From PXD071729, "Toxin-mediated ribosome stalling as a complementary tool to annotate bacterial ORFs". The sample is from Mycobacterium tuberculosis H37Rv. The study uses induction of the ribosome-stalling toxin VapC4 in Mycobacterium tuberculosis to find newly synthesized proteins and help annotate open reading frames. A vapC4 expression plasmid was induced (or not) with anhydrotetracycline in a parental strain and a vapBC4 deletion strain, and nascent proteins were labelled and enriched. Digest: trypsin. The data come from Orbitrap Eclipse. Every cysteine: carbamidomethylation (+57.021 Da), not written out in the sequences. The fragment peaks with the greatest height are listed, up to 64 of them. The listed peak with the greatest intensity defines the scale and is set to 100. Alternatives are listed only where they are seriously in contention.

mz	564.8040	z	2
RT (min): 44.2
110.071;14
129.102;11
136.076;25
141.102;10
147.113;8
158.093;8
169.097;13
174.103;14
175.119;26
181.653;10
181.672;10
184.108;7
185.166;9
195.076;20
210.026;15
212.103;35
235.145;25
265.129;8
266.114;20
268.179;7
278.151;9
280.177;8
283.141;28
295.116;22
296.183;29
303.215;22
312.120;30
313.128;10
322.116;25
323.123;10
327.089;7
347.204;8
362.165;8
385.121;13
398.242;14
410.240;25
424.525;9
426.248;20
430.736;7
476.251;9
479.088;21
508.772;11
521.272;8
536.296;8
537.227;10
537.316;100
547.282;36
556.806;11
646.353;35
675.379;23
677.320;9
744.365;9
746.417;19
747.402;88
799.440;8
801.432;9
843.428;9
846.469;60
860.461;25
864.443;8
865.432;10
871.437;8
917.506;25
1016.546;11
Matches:
  NPAVTVAETAR	very strong
Precursor error: -0.0 ppm | Matched intensity: 35% | Bonds covered: 8 of 10 | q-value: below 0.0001 | Protein match: Probable PhiRv1 phage protein (Rv1578c, O06612) | Position in protein: 108-118
Peak assignments: {"158.093": "y1-NH3", "175.119": "y1", "184.108": "a2", "195.076": "b2-NH3", "212.103": "b2", "265.129": "b3-H2O", "266.114": "b3-NH3", "283.141": "b3", "347.204": "y3", "476.251": "y4", "547.282": "y5", "646.353": "y6", "747.402": "y7", "846.469": "y8", "917.506": "y9"}
Apparently also in the isolation window: IGVNAGSLDKR/2 at m/z 565.32, with y2 303.215, y6 675.379, y7 746.417, y8 860.461, y10 1016.546